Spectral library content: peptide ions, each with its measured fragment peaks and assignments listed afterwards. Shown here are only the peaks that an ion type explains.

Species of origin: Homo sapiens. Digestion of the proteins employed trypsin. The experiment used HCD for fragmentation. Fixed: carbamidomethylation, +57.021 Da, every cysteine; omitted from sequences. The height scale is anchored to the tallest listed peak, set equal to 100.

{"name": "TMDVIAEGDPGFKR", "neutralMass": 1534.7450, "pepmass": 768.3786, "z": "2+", "moz": [102.0549, 104.0531, 120.0804, 175.1190, 185.1283, 185.1639, 187.1075, 205.1001, 213.1582, 215.1019, 233.0949, 247.0737, 328.1846, 346.1400, 348.1212, 419.1960, 429.1769, 447.1902, 488.7462, 542.2642, 545.2828, 560.2707, 587.3255, 594.8193, 604.3550, 652.3281, 776.4043, 905.4476, 976.4821, 1089.5649, 1188.6254, 1303.6718], "I": [3, 7, 5, 10, 1, 3, 8, 16, 1, 4, 14, 3, 3, 4, 56, 15, 3, 26, 1, 2, 3, 5, 3, 1, 100, 3, 12, 16, 40, 23, 3, 6], "ion": ["Imm-E", "Imm-M", "Imm-F", "y1", "internal-IA", "internal-VI-CO", "internal-DV-CO", "a2", "internal-VI", "internal-DV", "b2", "internal-MD", "internal-DVI", "internal-MDV", "b3", "a4", "b4-H2O", "b4", "y9++", "b5-H2O", "y10++", "b5", "y5-NH3", "y11++", "y5", "y12++", "y7", "y8", "y9", "y10", "y11", "y12"]}
Match probability: 99%

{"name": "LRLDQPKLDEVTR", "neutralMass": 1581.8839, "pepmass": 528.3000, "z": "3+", "moz": [101.0716, 102.0556, 158.0925, 175.1192, 253.1656, 375.2354, 473.7974, 479.2710, 482.8023, 498.3035, 504.2770, 522.6302, 534.7911, 598.3654, 609.3350, 619.3046, 626.3624, 732.3874, 851.5065, 860.4808, 957.5268], "I": [13, 20, 6, 48, 7, 16, 6, 15, 15, 63, 39, 13, 16, 11, 15, 64, 100, 93, 6, 12, 10], "ion": ["Imm-Q", "Imm-E", "y1-NH3", "y1", "b2-NH3", "y3", "b8-H2O++", "y8++", "b8++", "b4", "y4", "parent-NH3+++", "y9-NH3++", "a5", "b5-NH3", "y5", "b5", "y6", "b7", "y7", "y8"]}
Match probability: 99%

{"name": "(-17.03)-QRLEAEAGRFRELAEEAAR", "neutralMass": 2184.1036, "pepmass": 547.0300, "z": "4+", "moz": [101.0715, 102.0556, 120.0813, 158.0918, 175.1195, 268.1408, 317.1924, 446.2370, 492.5960, 510.2676, 559.2881, 575.2772, 580.6338, 581.3021, 602.3015, 623.6463, 639.9995, 646.3149, 647.3264, 682.3568, 692.3381, 694.3609, 705.3533, 710.3493, 729.8746, 797.4095, 797.9112], "I": [10, 32, 52, 10, 54, 22, 26, 33, 100, 29, 55, 28, 11, 32, 37, 25, 55, 13, 8, 10, 8, 15, 43, 53, 26, 10, 11], "ion": ["Imm-Q", "Imm-E", "Imm-F", "y1-NH3", "y1", "b2", "y3", "y4", "y13+++", "b4", "y15+++", "y5", "b15+++", "b5", "y16+++", "b16+++", "y17+++", "y6", "b17+++", "a6", "b6-H2O", "y12-NH3++", "b12-NH3++", "b6", "y13-NH3++", "b14-NH3++", "b14-NH3++ isotope"]}
Match probability: 90%

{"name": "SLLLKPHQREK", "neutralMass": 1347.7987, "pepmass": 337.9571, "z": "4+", "moz": [110.0719, 129.1025, 147.1142, 173.1286, 199.1806, 201.1242, 226.1554, 227.1738, 235.1204, 242.1867, 349.1903, 363.2121, 383.5687, 388.7119, 397.7173, 453.2504, 461.7660, 518.3088, 560.3157, 574.8508, 697.3737, 794.4252], "I": [4, 48, 2, 100, 20, 14, 3, 3, 4, 6, 16, 14, 34, 3, 69, 4, 32, 44, 13, 4, 6, 32], "ion": ["Imm-H", "y1-H2O", "y1", "a2", "internal-LL-CO", "b2", "internal-KP", "internal-LL", "internal-PH", "internal-LK", "y5++", "internal-KPH", "y9+++", "y6-H2O++", "y6++", "y7-NH3++", "y7++", "y8++", "y4", "y9++", "y5", "y6"]}
Match probability: 99%